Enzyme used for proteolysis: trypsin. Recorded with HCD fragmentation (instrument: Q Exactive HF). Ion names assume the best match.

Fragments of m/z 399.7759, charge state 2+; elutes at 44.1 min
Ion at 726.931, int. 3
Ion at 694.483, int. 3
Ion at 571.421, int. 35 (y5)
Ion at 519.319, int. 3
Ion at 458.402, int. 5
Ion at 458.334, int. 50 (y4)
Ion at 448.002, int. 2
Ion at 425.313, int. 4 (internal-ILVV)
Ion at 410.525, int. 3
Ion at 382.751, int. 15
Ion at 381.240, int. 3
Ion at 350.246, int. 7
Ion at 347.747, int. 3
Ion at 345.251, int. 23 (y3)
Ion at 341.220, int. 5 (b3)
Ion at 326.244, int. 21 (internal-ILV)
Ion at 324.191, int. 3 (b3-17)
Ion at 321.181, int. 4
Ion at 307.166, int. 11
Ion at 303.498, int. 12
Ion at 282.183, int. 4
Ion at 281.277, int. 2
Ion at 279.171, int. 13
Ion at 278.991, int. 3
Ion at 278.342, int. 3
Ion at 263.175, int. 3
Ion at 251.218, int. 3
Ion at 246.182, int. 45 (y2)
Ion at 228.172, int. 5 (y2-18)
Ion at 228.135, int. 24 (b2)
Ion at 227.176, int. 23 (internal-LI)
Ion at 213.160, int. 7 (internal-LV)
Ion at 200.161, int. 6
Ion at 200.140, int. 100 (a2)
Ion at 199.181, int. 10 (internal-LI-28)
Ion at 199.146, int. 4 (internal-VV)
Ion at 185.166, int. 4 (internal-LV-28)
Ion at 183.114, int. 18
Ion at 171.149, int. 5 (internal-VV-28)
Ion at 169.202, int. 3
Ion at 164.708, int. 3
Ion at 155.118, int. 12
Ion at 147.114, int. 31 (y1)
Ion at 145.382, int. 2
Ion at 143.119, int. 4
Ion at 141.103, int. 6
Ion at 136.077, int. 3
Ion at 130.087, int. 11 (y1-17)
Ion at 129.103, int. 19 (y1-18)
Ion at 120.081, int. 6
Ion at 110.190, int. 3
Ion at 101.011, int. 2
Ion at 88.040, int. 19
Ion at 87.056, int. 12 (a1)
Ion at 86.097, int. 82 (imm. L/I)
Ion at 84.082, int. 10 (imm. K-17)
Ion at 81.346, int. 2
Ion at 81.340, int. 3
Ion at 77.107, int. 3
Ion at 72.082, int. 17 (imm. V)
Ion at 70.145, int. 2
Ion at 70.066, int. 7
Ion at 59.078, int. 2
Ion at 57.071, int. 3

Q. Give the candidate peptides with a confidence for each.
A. NLILVVK
How sure: 95%
Also possible: none

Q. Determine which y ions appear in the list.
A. y1, y2, y3, y4 and y5.

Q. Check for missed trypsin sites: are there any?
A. None were missed.

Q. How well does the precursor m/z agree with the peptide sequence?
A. The calculated value is m/z 399.7760, and the resulting error is -0.3 ppm.